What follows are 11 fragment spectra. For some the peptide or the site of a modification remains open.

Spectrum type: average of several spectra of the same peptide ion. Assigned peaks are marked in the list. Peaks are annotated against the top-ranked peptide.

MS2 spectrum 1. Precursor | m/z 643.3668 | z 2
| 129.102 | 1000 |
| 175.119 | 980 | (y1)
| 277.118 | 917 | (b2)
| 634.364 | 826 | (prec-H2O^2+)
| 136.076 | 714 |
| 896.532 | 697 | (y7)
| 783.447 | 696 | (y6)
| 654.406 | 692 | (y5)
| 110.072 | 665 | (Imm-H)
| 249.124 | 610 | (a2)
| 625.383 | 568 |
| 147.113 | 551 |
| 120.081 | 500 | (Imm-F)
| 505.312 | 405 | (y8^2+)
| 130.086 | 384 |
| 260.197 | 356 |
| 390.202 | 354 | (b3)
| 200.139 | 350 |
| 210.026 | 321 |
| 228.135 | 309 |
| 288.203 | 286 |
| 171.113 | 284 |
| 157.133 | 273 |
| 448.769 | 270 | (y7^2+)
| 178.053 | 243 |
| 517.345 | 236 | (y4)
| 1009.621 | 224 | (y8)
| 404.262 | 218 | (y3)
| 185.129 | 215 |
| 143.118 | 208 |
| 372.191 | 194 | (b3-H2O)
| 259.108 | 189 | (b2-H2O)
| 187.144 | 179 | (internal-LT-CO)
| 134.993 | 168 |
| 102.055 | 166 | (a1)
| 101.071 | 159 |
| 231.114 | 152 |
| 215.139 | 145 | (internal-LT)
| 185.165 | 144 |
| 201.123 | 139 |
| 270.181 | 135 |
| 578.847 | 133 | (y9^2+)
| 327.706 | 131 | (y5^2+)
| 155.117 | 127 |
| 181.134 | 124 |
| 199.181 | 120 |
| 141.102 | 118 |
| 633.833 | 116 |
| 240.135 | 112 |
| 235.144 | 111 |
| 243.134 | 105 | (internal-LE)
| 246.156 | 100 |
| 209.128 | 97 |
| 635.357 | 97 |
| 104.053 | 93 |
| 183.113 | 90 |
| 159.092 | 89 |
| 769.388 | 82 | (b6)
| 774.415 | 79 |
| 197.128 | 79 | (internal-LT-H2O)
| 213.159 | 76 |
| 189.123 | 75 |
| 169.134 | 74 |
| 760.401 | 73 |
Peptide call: EFILEHLTKR, probability 99%

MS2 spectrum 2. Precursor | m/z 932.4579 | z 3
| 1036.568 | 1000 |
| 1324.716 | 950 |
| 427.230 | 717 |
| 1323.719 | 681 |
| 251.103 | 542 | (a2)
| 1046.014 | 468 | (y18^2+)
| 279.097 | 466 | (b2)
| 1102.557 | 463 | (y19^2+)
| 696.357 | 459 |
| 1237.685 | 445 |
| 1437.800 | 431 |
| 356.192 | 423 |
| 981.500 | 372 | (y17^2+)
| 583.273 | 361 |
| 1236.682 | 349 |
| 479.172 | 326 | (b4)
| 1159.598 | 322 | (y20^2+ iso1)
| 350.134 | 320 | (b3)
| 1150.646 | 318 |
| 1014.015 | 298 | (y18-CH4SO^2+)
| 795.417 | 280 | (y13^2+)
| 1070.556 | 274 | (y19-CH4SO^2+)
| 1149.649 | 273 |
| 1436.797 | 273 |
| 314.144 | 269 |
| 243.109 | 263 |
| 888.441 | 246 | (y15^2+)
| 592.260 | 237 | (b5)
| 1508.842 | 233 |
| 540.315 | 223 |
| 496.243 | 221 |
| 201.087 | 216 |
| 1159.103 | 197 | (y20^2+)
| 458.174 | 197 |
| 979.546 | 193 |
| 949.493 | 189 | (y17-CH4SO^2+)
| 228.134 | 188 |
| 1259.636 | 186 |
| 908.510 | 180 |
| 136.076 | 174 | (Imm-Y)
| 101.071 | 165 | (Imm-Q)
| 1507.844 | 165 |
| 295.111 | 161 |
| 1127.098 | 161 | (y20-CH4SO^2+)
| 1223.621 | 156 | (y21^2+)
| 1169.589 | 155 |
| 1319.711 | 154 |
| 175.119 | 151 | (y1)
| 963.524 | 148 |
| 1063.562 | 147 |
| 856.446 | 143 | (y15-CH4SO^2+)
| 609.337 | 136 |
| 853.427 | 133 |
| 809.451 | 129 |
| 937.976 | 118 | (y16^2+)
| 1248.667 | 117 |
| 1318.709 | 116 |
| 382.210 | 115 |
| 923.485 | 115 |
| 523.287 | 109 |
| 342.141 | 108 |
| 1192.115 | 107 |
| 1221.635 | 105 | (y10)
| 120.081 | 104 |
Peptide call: DYAELLESVADRPDAEM[Oxidation]LQTMLLR, probability 70%; DYAELLESVADRPDAEMLQTM[Oxidation]LLR, probability 20%

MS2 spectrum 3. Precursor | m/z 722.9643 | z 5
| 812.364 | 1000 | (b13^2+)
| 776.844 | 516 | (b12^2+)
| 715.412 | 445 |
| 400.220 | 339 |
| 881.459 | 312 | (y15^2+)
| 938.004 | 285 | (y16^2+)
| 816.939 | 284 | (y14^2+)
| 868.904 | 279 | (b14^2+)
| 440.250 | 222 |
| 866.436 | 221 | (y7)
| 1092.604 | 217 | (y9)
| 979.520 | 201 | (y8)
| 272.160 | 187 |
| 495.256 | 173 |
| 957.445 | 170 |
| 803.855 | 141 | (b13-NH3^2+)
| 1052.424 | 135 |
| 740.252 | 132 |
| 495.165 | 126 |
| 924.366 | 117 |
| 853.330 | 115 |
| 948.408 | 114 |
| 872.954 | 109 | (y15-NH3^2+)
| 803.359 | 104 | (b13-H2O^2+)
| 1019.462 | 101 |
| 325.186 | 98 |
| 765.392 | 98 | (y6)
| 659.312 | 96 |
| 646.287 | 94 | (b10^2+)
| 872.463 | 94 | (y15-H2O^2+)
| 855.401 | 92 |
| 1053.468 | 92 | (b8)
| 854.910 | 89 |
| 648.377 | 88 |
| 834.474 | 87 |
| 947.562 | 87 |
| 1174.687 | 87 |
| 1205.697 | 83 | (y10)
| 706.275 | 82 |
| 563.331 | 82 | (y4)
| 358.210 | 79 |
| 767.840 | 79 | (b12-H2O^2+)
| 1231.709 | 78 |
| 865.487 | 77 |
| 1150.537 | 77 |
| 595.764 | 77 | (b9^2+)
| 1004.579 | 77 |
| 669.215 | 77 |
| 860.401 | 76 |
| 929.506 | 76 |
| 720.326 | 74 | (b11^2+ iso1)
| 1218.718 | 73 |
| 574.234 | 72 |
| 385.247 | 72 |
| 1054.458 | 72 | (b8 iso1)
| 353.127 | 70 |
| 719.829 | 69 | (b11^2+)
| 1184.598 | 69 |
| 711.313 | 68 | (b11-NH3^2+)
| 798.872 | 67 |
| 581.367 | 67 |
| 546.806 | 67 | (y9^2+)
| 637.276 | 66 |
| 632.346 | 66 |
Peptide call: ERSQEEFFHTFNALLEGNQQIILTSDRYPK, probability 99%

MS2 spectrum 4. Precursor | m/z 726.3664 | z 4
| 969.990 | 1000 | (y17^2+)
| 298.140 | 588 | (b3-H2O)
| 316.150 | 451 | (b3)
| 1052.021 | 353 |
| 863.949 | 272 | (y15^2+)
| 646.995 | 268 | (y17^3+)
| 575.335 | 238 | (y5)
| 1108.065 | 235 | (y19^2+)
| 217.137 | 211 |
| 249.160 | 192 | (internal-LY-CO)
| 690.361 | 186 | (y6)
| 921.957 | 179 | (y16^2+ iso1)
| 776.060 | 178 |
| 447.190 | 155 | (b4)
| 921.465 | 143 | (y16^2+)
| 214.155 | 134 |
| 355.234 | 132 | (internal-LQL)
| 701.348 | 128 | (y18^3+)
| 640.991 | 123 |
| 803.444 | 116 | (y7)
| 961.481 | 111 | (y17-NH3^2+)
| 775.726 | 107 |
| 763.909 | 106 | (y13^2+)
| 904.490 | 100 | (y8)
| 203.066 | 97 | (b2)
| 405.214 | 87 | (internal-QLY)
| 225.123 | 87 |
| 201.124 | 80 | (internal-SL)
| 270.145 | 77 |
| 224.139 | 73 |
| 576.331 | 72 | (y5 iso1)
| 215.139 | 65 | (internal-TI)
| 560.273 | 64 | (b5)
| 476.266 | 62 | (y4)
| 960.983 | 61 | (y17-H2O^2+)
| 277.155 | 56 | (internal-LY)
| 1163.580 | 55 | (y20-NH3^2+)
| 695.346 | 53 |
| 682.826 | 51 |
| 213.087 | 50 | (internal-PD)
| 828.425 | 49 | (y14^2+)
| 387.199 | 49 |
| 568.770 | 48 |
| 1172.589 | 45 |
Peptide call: DSLMLQLYPDAELRESHTIDVLMGR, probability 99%

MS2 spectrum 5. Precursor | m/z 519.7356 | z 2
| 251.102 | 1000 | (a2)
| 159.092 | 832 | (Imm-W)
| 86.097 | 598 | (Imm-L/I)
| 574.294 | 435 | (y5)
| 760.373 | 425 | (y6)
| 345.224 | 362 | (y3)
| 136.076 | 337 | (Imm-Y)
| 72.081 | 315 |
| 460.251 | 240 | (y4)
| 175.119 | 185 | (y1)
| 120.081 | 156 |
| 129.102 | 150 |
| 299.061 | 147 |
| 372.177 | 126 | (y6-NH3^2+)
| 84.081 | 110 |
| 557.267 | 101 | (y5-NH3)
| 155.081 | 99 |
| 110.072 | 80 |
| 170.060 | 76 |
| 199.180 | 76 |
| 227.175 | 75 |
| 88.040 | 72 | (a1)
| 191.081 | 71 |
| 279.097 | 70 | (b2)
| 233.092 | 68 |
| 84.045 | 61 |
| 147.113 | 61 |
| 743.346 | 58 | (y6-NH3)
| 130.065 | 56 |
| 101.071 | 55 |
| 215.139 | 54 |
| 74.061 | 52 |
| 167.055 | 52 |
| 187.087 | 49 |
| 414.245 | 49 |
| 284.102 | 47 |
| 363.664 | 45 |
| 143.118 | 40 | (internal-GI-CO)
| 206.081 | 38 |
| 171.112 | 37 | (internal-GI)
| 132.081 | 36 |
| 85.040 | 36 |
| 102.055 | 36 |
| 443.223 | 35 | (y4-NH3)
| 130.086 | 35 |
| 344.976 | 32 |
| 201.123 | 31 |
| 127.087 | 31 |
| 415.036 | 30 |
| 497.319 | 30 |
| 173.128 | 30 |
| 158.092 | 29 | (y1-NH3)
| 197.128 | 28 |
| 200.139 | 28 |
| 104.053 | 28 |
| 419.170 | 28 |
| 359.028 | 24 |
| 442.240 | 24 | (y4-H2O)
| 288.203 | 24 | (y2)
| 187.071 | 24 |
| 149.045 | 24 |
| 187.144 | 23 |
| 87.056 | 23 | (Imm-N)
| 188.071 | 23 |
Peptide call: DYWNN[Deamidated]GIR, probability 99%

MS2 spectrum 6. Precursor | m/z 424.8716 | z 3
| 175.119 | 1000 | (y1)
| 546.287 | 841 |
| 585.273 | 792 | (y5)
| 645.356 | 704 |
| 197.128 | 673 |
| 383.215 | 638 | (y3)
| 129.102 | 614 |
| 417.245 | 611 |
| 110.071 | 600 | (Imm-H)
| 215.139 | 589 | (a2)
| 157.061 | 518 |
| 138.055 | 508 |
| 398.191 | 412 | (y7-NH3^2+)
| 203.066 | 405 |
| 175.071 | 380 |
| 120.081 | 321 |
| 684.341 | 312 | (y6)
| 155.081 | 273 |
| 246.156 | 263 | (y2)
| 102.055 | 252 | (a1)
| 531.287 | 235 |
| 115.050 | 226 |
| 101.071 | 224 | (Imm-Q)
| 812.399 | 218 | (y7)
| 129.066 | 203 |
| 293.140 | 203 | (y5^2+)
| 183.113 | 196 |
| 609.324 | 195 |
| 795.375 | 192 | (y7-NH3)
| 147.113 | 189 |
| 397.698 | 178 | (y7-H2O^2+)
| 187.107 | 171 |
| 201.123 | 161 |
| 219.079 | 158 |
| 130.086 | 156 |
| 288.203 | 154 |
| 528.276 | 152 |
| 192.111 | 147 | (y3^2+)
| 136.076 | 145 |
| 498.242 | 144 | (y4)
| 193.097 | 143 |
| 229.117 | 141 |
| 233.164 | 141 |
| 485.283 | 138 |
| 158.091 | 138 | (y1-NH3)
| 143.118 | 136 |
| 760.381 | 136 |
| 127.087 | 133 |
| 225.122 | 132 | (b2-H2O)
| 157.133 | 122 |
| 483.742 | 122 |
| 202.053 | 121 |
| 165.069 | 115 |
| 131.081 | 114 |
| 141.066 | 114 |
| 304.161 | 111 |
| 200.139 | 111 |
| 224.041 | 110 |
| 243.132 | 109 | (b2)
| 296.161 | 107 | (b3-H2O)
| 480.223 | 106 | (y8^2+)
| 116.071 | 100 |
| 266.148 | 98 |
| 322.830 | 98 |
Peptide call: ELAM[Oxidation]QVSDHAR, probability 99%

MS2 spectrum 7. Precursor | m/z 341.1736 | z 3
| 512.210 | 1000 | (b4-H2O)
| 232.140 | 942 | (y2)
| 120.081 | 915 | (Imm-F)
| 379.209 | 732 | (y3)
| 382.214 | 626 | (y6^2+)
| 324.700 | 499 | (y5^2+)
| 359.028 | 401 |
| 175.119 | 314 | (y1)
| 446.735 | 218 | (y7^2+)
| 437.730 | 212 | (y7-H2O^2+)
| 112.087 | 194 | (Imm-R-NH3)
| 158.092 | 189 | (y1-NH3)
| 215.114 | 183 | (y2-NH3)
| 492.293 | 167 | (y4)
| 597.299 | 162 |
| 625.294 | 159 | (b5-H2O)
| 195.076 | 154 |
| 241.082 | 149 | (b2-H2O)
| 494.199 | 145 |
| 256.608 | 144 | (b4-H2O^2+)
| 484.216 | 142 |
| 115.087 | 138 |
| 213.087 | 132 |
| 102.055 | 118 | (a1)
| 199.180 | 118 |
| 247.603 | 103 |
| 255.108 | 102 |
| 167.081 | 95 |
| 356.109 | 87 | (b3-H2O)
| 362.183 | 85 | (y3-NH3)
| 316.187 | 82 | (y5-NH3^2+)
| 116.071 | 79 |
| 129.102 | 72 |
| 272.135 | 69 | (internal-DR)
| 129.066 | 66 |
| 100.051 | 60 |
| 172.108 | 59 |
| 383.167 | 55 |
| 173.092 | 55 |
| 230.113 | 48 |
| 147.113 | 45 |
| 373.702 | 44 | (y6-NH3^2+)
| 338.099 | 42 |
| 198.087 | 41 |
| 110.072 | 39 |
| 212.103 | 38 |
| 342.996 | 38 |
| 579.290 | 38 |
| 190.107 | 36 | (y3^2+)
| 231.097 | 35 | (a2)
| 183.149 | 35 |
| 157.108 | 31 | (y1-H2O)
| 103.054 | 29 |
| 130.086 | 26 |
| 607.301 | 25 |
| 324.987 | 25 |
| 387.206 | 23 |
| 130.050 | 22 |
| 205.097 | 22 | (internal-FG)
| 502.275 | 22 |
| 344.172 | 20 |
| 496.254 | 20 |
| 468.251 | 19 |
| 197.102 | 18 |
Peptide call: EEDRLFGR, probability 99%

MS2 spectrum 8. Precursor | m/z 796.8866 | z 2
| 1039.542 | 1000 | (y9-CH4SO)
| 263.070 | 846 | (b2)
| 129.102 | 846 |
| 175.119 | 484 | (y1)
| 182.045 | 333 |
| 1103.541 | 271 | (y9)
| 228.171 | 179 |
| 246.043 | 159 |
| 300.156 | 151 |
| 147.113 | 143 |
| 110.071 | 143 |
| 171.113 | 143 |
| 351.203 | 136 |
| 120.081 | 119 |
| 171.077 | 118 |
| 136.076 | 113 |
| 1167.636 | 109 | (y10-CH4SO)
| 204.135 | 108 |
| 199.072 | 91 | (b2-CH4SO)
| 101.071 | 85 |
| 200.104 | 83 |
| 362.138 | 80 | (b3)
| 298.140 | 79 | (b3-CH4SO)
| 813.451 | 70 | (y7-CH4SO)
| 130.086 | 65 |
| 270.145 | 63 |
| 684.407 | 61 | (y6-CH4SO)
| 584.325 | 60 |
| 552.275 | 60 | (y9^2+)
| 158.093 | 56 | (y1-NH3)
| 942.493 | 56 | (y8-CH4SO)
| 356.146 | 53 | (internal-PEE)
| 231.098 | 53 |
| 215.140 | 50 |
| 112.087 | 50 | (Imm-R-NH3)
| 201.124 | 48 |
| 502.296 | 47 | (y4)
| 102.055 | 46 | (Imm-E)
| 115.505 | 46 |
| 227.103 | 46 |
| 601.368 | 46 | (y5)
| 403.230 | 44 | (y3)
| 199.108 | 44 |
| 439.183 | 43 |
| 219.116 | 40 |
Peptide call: DM[Oxidation]VKPEEM[Oxidation]VVLDR, probability 99%

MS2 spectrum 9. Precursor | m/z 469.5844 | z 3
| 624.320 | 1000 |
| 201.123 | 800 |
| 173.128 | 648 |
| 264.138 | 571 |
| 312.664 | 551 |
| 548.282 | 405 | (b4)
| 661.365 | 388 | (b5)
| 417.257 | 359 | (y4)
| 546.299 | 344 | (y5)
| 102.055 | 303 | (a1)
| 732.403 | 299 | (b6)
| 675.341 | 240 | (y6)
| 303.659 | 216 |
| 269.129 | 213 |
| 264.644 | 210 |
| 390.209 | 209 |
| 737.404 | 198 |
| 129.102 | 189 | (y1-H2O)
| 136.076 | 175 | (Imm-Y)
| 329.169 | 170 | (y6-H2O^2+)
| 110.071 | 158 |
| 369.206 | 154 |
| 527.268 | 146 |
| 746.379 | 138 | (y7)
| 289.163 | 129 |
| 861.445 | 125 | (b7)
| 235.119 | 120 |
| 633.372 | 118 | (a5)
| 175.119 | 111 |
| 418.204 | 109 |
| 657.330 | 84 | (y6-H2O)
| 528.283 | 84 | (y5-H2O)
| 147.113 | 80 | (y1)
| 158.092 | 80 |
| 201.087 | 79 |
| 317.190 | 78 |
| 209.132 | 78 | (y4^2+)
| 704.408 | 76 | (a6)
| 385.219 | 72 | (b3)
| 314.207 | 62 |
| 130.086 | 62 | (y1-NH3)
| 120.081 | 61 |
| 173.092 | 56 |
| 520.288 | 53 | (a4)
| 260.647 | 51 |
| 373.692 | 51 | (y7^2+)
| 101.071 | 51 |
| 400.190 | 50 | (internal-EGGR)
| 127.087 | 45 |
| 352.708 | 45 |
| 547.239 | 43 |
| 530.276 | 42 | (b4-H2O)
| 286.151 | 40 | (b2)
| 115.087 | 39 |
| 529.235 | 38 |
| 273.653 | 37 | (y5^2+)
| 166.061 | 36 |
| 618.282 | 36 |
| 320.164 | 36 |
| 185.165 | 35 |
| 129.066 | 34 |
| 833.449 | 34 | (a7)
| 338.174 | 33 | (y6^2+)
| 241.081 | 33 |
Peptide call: ERVYLAEEGGRK, probability 99%

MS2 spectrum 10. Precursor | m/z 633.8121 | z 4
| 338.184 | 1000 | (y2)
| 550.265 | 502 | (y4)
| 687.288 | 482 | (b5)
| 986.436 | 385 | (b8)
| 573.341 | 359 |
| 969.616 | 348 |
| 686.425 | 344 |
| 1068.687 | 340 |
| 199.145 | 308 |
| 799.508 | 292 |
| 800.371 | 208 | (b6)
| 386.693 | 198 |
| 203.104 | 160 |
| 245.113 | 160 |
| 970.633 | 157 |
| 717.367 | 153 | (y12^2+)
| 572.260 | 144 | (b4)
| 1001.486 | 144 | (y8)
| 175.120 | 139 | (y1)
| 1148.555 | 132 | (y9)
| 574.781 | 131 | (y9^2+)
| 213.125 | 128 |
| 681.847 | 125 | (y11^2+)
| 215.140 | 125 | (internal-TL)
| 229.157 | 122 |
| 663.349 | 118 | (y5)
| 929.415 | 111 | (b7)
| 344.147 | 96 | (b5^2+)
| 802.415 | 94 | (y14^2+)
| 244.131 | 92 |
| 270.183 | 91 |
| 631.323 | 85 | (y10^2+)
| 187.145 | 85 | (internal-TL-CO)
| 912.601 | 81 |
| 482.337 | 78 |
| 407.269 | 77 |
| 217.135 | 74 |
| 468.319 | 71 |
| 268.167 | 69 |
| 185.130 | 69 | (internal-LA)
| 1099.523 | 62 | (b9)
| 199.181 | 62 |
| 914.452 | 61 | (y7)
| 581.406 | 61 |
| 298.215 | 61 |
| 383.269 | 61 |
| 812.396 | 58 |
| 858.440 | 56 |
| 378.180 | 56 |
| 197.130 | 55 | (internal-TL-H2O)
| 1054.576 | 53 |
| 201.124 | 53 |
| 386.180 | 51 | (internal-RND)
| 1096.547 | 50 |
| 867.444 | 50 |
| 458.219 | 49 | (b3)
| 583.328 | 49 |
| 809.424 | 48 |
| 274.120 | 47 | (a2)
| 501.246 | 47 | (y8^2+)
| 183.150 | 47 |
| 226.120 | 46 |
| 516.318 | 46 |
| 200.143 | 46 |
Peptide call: DWRNDIEGLATLFSNHIPDYR, probability 99%

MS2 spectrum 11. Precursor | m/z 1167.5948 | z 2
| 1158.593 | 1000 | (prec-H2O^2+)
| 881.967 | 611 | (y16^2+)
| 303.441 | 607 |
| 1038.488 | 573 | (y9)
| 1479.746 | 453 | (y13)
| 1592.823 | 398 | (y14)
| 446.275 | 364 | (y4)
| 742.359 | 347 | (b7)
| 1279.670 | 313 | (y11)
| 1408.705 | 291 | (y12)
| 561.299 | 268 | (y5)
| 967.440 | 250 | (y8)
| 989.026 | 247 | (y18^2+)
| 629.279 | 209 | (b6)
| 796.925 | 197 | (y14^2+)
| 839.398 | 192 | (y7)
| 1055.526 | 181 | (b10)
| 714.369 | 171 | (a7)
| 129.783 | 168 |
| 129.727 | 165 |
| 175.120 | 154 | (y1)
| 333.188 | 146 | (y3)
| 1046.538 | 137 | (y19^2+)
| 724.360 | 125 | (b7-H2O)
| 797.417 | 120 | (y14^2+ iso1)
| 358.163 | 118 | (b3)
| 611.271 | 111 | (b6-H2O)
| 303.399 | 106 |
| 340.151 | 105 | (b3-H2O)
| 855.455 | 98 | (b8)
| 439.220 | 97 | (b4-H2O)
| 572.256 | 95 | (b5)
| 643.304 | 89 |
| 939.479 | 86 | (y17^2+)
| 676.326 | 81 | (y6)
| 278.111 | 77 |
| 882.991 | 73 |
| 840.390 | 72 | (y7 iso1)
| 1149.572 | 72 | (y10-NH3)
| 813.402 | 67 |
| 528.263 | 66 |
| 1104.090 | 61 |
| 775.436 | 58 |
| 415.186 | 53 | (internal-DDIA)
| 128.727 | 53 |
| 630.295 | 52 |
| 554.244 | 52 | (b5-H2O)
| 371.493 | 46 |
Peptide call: ELDVDGIIAEIKAQYDDIASR, probability 99%

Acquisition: The biological material was derived from Escherichia coli. The peptide ions were fragmented by HCD.